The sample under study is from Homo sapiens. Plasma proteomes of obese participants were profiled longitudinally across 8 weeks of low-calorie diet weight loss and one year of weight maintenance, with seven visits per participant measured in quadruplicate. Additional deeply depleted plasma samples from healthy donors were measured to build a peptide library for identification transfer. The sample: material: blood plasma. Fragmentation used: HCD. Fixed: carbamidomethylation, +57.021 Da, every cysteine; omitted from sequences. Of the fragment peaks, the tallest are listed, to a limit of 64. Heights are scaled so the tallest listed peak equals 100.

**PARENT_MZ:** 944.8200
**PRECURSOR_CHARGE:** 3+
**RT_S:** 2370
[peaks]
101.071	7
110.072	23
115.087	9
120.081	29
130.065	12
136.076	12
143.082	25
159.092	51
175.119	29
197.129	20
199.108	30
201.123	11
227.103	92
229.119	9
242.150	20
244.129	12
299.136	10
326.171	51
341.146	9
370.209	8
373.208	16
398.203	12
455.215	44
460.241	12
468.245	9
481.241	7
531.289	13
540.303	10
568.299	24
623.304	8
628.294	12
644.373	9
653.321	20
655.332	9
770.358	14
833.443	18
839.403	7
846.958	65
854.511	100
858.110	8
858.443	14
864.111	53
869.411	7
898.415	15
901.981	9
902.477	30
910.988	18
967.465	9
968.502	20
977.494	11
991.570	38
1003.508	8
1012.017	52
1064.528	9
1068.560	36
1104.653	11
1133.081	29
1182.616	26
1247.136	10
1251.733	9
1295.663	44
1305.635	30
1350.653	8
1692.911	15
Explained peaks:
ion	m/z
y7	854.511
internal PE	227.103
y14++	846.958
y22+++	864.111
y17++	1012.017
internal VPE	326.171
y22++	1295.663
internal PEVE	455.215
y8	991.570
y18++	1068.560
internal PE-CO	199.108
y15-NH3++	902.477
y1	175.119
y19++	1133.081
imm F	120.081
y20++	1182.616
b2	143.082
internal PEVEL	568.299
imm H	110.072
internal VP	197.129
b3	242.150
y16++	968.502
y15++	910.988
y14	1692.911
y4	531.289
y9	1104.653
internal LS	201.123
y21++	1247.136
b5	468.245
y15-H2O++	901.981
a2	115.087
y10	1251.733
internal DQP	341.146
internal EV	229.119
y5	644.373
internal PEVELS	655.332
y17-NH3++	1003.508
imm Q	101.071
Leading candidate: AAVPEVELSDQPENTFLHPIIQIDR selected as M+1
Probability correct: 0.90
Calculated monoisotopic mass: 2830.4501 Da
Matched intensity: 75%
Protein's organism: Homo sapiens
Precursor neutral mass: 2831.438 Da (M+1 peak)